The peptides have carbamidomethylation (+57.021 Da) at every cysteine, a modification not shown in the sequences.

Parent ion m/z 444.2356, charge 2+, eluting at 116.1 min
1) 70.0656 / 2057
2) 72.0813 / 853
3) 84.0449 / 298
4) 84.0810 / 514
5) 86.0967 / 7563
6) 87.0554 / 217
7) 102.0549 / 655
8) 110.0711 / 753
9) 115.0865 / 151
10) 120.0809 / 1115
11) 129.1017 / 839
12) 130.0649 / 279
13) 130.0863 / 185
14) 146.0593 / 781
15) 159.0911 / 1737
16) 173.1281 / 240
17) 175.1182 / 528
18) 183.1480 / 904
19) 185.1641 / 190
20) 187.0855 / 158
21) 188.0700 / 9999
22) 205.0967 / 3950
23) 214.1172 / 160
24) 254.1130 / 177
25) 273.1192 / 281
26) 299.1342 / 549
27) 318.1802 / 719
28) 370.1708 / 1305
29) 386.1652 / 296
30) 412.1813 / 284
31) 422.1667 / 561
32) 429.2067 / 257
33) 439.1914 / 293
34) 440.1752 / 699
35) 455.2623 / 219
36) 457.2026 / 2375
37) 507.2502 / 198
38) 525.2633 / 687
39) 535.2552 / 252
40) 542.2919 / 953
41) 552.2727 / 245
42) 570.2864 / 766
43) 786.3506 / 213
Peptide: SPSNAILW 0.99
Formula: C41H62N10O12
Mass error: +2.0 ppm
Intensity explained: 54%
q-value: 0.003
Measured neutral mass: 886.457 Da
Residues the ladder does not order: S1-N4
Explained peaks: 70.07 [imm(P)], 86.10 [imm(L/I)], 87.06 [imm(N)], 159.09 [imm(W)], 187.09 [y1-H2O], 205.10 [y1], 254.11 [b3-H2O], 273.12 [int. SNA], 299.13 [int. PSN], 318.18 [y2], 370.17 [int. PSNA], 386.17 [b4], 429.21 [a5], 439.19 [b5-H2O], 440.18 [b5-NH3], 457.20 [b5], 542.29 [a6], 552.27 [b6-H2O], 570.29 [b6]

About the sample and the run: The digest was prepared with trypsin. Instrument: Q Exactive Plus.